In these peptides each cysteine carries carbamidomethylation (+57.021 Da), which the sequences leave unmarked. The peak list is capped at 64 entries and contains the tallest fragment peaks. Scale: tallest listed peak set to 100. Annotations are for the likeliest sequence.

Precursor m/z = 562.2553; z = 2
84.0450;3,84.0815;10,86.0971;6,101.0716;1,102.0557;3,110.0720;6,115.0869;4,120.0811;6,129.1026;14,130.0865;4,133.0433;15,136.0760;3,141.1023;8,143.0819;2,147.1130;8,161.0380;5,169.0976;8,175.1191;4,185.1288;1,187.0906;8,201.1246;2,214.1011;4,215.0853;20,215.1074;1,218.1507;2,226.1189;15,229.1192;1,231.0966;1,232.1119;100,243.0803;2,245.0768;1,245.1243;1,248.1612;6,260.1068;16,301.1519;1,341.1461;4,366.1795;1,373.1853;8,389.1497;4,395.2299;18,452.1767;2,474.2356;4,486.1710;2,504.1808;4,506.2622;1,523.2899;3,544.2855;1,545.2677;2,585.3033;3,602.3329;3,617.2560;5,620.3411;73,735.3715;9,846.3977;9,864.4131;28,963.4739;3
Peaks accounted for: y1 at 147.11, y2 at 248.16, y3 at 395.23, y4 at 523.29, y5 at 620.34, y6 at 735.37, y7 at 864.41, y8 at 963.47, b2 at 260.11, b3 at 389.15, b4 at 504.18, y1-H2O at 129.10, y1-NH3 at 130.09, y4-NH3 at 506.26, y5-H2O at 602.33, y7-H2O at 846.40, b4-H2O at 486.17, a1 at 133.04, a2 at 232.11, internal VE-CO at 201.12, internal PQ at 226.12, internal VE at 229.12, internal ED at 245.08, internal DPQ at 341.15, internal PQF at 373.19, internal PQFT at 474.24, imm. E-H2O at 84.05, imm. K-NH3 at 84.08, imm. Q at 101.07, imm. E at 102.06, imm. F at 120.08
Call: CVEDPQFTK [secure, 99%]
Modifications: only the fixed ones; Elemental formula: C48H74N12O17S; Calculated mass: 1122.5016 Da; Cleavages seen: 8 of 8; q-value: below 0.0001

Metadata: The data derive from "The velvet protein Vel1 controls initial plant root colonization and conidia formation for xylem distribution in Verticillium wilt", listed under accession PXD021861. Species sampled: Verticillium dahliae JR2. Recorded for this sample: strain: JR2; material: mycelium; medium: potato dextrose medium; time: 72 h growth; extract: GFP-Trap affinity pull-down. Protease used: trypsin. MS used: Q Exactive HF. Charge deconvolution was applied to those fragments whose charge was readable.